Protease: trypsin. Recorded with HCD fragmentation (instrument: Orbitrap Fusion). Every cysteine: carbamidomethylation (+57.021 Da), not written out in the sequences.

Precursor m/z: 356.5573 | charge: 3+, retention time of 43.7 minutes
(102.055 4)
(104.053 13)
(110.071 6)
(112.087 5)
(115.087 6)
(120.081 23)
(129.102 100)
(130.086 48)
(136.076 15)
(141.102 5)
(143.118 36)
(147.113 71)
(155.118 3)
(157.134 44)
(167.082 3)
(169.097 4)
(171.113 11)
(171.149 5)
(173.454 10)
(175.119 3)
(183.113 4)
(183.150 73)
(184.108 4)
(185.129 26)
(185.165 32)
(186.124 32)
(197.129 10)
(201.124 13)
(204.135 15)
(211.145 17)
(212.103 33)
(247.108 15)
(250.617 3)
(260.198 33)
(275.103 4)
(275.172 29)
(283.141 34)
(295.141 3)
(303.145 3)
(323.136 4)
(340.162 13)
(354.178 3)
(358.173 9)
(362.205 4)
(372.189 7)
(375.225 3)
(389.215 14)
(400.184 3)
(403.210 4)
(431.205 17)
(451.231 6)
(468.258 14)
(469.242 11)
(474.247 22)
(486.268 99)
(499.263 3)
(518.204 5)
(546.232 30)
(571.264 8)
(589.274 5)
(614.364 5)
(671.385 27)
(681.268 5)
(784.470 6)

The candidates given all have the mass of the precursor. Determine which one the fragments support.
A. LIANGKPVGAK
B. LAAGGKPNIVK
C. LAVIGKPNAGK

C (LAVIGKPNAGK). Matched b and y ions: 2 for A, 2 for B and 9 for C.

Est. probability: 99%
Peak labels:
- y1-H2O, 129.102
- y1-NH3, 130.086
- y1, 147.113
- a2, 157.134
- b2, 185.129
- y2-H2O, 186.124
- y2, 204.135
- y3, 275.172
- int. PNA, 283.141
- int. PNAG, 340.162
- y4-NH3, 372.189
- y4, 389.215
- y5-NH3, 469.242
- y5, 486.268
- y6, 614.364
- y7, 671.385
- y8, 784.470